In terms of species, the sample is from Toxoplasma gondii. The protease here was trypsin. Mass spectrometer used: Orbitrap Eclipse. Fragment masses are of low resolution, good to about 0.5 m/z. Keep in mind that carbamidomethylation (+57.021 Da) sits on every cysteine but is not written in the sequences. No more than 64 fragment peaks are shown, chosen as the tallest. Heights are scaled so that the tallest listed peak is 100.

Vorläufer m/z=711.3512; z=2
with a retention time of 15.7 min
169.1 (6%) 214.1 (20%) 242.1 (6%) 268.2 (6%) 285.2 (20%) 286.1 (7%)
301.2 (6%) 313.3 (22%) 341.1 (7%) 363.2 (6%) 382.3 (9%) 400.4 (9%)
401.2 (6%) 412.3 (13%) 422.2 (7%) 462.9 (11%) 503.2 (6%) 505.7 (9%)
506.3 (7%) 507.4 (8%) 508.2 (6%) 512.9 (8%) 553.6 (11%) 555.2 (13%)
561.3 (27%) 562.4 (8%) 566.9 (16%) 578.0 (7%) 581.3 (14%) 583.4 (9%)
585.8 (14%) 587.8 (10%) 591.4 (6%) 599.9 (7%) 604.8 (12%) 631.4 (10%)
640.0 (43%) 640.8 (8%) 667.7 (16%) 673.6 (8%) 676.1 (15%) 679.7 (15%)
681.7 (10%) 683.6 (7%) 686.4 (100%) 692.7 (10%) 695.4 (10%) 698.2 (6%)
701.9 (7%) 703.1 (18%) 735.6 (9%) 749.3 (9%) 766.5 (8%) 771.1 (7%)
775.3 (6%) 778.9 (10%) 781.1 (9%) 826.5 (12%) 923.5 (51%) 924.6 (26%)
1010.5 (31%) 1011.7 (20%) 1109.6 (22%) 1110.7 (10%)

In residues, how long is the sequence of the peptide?
14 residues long.

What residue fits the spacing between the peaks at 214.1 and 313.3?
That is a gap of 99.2, so it matches valine (V) (residue mass 99.1).

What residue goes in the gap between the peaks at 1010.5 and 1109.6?
The spacing comes out at 99.1. That corresponds to valine (V), residue mass 99.1.

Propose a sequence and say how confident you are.
AAAVVSPAGHPCER (firm)

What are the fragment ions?
923.5  y8
1010.5  y9
561.3  y4
924.6  y8 isotope
1109.6  y10
313.3  b4
214.1  b3
1011.7  y9 isotope
676.1  y13++
412.3  b5
604.8  y11++
826.5  y7
1110.7  y10 isotope
562.4  y4 isotope

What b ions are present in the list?
b3, b4 and b5.

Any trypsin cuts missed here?
Missed sites: 0.